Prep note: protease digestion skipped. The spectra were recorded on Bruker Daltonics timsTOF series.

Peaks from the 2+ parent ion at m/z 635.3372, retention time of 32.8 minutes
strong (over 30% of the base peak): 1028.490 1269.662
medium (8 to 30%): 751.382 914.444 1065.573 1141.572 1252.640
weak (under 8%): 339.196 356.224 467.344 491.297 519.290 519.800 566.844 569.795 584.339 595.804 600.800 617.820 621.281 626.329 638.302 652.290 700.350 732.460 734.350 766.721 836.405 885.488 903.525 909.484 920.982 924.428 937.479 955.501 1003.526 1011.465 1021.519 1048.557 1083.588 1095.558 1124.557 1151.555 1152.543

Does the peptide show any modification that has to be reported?
None.

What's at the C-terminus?
W, tryptophan.

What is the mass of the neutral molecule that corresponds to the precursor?
The calculation (m/z − 1.00728) × 2 returns 1268.660 Da.

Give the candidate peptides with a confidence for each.
KLNYLRNYW
Est. probability: 99%
Alternative assignments: none

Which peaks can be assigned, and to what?
- 339.20: b3-NH3
- 356.22: b3
- 491.30: a4
- 519.29: b4
- 621.28: y4-NH3
- 626.33: precursor-H2O^2
- 638.30: y4
- 734.35: y5-NH3
- 751.38: y5
- 885.49: b7-NH3
- 914.44: y6
- 1011.47: y7-NH3
- 1028.49: y7
- 1048.56: b8-NH3
- 1065.57: b8
- 1124.56: y8-NH3
- 1141.57: y8
- 1269.66: precursor